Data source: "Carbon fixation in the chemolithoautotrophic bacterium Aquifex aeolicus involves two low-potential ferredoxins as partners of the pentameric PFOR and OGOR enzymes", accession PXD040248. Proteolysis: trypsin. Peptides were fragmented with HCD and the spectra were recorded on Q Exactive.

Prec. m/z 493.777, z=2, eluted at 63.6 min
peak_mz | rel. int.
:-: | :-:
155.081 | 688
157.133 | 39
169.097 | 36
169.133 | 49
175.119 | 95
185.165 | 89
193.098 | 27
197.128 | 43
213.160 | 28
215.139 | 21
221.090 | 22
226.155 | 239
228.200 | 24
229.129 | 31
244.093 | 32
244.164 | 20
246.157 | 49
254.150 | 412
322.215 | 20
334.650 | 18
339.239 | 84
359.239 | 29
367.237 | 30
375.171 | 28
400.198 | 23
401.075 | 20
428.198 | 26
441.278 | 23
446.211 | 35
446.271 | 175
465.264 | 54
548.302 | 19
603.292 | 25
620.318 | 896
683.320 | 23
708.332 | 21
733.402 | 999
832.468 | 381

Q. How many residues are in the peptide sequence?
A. 9 residues in total.

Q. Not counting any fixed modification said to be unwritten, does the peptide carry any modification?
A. Yes. Reportable: propionamide on C5.

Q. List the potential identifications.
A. GPVIC(+71.04)SLAR - highly likely

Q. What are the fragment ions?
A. 155.081 b2; 169.133 PV-CO internal; 175.119 y1; 185.165 VI-CO internal; 197.128 PV internal; 213.160 VI internal; 226.155 a3; 229.129 y2-NH3; 246.157 y2; 254.150 b3; 339.239 a4; 359.239 y3; 367.237 b4; 375.171 IC(+71.04)S internal; 446.271 y4; 465.264 y8^2; 603.292 y5-NH3; 620.318 y5; 733.402 y6; 832.468 y7

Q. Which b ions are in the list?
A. b2, b3 and b4.